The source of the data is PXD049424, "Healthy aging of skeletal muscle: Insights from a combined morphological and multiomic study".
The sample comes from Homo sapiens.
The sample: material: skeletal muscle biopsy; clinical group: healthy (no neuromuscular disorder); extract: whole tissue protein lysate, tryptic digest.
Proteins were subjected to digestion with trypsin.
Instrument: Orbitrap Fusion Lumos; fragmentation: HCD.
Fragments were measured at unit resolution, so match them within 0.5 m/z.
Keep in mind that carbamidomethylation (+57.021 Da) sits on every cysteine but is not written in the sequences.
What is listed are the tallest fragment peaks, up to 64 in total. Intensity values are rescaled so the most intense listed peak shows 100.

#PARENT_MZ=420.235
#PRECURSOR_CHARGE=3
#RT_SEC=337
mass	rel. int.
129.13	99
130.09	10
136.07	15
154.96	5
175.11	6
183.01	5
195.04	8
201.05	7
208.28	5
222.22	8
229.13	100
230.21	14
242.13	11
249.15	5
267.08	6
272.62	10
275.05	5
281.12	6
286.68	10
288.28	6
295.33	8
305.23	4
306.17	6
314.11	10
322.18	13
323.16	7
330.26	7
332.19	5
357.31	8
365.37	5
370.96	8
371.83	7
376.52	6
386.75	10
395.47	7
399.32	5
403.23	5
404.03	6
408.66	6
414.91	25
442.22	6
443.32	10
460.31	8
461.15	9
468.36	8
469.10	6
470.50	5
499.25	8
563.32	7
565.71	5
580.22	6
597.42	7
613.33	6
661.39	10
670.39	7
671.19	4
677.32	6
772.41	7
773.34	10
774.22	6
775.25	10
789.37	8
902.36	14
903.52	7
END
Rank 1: KGHHEAEIKPL (0.50) or KGHHEAELKPL (0.50)
Peaks accounted for (top candidate):
ion	m/z
y2	229.13
b5^2	295.33
b3-H2O	305.23
b3-NH3	306.17
y3	357.31
b4-H2O	442.22
b4	460.31
y6	670.39
b7	789.37
b8	902.36
b8 iso1	903.52